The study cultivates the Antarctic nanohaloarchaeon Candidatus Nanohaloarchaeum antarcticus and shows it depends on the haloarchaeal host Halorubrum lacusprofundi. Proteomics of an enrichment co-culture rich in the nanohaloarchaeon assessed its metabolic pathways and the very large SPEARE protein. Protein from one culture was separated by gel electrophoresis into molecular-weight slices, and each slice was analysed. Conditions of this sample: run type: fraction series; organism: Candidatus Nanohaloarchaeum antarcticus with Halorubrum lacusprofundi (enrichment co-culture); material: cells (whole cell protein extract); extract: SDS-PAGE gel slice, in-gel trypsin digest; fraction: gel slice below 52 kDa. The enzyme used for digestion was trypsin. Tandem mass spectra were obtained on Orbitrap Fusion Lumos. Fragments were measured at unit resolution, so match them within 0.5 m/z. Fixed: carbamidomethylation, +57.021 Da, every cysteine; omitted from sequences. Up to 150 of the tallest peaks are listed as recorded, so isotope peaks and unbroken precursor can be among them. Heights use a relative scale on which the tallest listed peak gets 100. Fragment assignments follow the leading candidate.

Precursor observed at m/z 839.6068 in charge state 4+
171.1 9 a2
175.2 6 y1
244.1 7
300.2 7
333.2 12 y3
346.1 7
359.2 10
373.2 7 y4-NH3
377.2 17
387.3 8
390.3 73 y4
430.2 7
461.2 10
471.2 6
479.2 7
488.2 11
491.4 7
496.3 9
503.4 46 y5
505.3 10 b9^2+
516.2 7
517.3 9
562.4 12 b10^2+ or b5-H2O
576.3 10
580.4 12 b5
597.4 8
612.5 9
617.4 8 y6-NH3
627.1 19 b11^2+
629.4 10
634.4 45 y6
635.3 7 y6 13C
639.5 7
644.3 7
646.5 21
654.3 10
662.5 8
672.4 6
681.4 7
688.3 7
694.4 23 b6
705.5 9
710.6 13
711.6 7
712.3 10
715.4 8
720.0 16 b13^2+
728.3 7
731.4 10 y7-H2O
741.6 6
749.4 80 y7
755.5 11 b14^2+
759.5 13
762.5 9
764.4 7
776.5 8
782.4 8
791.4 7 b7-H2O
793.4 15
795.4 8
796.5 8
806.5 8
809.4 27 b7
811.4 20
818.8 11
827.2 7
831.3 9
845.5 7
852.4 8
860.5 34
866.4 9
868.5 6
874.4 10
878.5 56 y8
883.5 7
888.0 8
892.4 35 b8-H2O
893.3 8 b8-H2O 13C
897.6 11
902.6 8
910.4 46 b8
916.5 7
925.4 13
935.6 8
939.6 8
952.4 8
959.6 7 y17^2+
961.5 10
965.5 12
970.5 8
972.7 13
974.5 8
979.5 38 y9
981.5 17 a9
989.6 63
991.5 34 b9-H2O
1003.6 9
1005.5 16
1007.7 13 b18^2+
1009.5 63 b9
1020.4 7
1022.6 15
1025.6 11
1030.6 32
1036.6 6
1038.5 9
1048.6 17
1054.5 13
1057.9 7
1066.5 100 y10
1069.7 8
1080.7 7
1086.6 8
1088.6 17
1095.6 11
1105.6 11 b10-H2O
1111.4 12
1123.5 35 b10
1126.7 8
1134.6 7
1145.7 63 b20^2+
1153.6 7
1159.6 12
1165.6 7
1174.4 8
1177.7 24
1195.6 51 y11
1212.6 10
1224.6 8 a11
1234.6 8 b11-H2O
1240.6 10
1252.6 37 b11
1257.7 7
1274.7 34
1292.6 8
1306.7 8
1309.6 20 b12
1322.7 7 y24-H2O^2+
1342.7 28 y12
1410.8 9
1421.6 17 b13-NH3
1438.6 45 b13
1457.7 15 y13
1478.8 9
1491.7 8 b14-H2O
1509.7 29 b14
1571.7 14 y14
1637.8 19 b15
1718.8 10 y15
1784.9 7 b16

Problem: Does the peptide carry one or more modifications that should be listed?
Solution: None.

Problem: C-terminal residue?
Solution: R, that is, arginine.

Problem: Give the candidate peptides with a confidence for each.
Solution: VVDEHNDTVNEGEAQFNDFESTEDMLGSAR
P(correct): 90%
Could also be: none found